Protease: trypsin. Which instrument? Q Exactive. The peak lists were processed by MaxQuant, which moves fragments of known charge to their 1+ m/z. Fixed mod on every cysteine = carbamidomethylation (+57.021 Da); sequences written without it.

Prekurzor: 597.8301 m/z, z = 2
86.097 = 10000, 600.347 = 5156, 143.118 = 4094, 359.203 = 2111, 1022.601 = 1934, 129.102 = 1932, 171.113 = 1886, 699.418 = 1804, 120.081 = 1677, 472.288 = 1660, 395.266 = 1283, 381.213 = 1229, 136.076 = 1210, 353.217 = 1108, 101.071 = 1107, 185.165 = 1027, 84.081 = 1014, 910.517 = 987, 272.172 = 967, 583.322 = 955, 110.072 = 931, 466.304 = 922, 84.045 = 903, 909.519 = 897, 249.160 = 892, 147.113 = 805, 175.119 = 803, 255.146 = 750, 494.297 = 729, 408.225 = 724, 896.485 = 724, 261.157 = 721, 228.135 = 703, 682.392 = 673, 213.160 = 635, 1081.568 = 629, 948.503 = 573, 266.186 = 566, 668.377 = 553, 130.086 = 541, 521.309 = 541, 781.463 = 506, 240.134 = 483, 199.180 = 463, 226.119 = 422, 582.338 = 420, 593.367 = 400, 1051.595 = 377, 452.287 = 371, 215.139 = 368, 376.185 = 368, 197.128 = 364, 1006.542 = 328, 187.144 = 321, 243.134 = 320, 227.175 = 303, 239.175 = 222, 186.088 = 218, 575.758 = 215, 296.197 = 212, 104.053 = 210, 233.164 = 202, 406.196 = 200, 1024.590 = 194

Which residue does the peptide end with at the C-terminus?
Lysine, symbol K.

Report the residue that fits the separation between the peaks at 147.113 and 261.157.
The gap is 114.044, which matches asparagine (N), residue mass 114.043.

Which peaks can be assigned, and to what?
147.113 y_1 +K, 261.157 y_2 +N, 408.225 y_3 +F, 521.309 y_4 +L, 668.377 y_5 +F, 781.463 y_6 +L, 896.485 y_7 +D, 1081.568 y_9 +GQ, 171.113 b_2 +LG, 129.102 y_1-H2O, 130.086 y_1-NH3, 1006.542 y_8-H2O, 143.118 a_2, 376.185 internal DLF, 84.045 immonium Q-NH3, 84.081 immonium K-NH3, 86.097 immonium L/I, 101.071 immonium Q, 120.081 immonium F

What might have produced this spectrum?
LGQDLFLFNK [0.99]

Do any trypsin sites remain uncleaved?
Zero.

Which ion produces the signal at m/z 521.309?
At m/z 521.309 the ion is y_4, which denotes the last 4 residues (LFNK), charge 1+.

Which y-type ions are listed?
y1, y2, y3, y4, y5, y6, y7 and y9.